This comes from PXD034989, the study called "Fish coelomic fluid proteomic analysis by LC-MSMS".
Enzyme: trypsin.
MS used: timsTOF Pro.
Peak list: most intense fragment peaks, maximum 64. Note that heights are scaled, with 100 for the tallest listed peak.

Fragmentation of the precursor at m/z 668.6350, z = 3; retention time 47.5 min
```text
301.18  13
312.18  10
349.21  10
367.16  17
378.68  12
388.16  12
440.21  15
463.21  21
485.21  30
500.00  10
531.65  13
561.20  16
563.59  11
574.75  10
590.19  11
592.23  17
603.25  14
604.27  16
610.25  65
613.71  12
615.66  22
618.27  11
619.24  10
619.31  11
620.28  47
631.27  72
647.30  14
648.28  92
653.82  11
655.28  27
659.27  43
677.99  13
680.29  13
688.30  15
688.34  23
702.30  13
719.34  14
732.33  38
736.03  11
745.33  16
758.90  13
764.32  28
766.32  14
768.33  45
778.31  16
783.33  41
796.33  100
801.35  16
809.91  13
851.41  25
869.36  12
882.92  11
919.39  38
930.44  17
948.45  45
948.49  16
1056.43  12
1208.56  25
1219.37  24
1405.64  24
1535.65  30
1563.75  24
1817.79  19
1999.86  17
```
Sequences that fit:
  HPPMM(ox)WPYPYSHYPGK - fair, 80%
  HPPM(ox)MWPYPYSHYPGK - speculative, 15%
Assignments, assuming the first: 301.18 y3, 388.16 internal YSH, 463.21 b4, 485.21 internal PYSH, 592.23 b5-18, 610.25 b5, 647.30 parent-64^3, 648.28 internal PYSHY, 688.34 y6, 702.30 b11^2, 732.33 b6-64, 745.33 internal PYPYSH, 768.33 a6, 778.31 b6-18, 796.33 b6, 851.41 y7, 930.44 y8-18, 948.45 y8, 1056.43 b8, 1208.56 y10